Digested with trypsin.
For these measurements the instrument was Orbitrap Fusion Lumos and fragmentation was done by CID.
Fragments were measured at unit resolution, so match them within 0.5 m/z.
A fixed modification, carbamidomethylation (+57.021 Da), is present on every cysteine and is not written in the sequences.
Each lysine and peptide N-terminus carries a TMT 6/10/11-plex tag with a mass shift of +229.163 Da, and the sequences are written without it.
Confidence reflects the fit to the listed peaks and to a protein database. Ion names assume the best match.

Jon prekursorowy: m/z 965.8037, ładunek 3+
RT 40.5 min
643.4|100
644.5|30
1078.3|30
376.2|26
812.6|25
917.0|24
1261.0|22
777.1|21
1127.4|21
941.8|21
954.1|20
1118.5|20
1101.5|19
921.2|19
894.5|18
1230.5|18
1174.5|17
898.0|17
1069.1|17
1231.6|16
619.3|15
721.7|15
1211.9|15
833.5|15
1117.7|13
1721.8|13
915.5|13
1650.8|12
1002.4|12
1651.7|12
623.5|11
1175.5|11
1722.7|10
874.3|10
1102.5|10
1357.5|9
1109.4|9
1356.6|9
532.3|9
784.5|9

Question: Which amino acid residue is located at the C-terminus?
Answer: Lysine, i.e. K.

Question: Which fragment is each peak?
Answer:
* 643.4 = y4
* 644.5 = y4 iso1
* 1078.3 = b21-H3PO4^2
* 376.2 = y1
* 812.6 = b15-H3PO4^2
* 1261.0 = b24^2
* 777.1 = b14-H3PO4^2
* 1127.4 = b21^2
* 941.8 = b18-H3PO4^2
* 1101.5 = b9
* 1230.5 = b10
* 1174.5 = y10
* 898.0 = y16^2
* 1231.6 = b10 iso1
* 619.3 = b4
* 721.7 = y13^2
* 1211.9 = b24-H3PO4^2
* 833.5 = y15^2
* 1117.7 = y9
* 1721.8 = b15
* 915.5 = y7
* 1650.8 = b14
* 1002.4 = b8
* 1651.7 = b14 iso1
* 623.5 = y11^2
* 1722.7 = b15 iso1
* 874.3 = b7
* 1102.5 = b9 iso1
* 1357.5 = b12-H3PO4 iso1
* 1356.6 = b12-H3PO4
* 532.3 = b3
* 784.5 = y15-H3PO4^2

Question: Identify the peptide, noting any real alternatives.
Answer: ACASPSAQVEGS(+79.97)PVAGSDGSQPAVK (confidence 0.99)

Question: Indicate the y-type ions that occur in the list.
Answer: y1, y4, y7, y9, y10, y11, y13, y15 and y16.

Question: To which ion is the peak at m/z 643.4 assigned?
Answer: The identity of the m/z 643.4 peak is y4: the last 4 residues (PAVK), charge 1+.

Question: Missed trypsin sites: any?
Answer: No.

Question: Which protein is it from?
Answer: Leucine-rich repeat and WD repeat-containing protein 1 (LRWD1, Q9UFC0), residues 248 to 272.